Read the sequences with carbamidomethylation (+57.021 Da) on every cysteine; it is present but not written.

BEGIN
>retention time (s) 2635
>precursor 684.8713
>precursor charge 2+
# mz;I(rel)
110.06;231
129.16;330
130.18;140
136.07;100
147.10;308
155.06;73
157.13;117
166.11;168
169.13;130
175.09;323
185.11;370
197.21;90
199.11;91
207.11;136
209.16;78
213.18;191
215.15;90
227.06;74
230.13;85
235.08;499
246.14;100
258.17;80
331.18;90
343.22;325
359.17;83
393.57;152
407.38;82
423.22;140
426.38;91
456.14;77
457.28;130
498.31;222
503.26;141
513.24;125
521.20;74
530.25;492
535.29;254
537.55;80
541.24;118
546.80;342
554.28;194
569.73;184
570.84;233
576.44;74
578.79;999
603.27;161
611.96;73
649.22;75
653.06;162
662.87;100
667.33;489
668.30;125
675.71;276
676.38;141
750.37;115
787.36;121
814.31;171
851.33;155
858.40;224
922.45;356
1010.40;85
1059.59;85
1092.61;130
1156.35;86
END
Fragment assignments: y1 +K = 147.10, y2 +V = 246.14, y3 +P = 343.22, y5 +PY = 603.27, y6 +M[Oxidation] = 750.37, y7 +T = 851.33, y7^2 = 426.38, y8 +A = 922.45, y9 +H = 1059.59, y9^2 = 530.25, y10^2 +P = 578.79, b2 +LV = 213.18, b11^2 = 611.96, y1-H2O = 129.16, y9-H2O^2 = 521.20, a2 = 185.11, precursor-H2O^2 = 675.71, immonium H = 110.06, immonium Y = 136.07
Proposed peptide: LVPHATM[Oxidation]PYPVK (near certain, 99%)
Formula: C64H101N15O16S
Error: +0.7 ppm
Explained intensity: 42%
Bond coverage: 9 of 11
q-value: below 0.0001
Precursor neutral mass: 1367.728 Da
Residues whose order the peaks leave open: L1-V2, P8-Y9

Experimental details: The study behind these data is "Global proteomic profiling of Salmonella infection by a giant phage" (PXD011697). Sample: Salmonella phage SPN3US. Proteolytic enzyme: trypsin. Acquisition instrument: Orbitrap Fusion Lumos. Fragment m/z values are accurate only to about 0.5.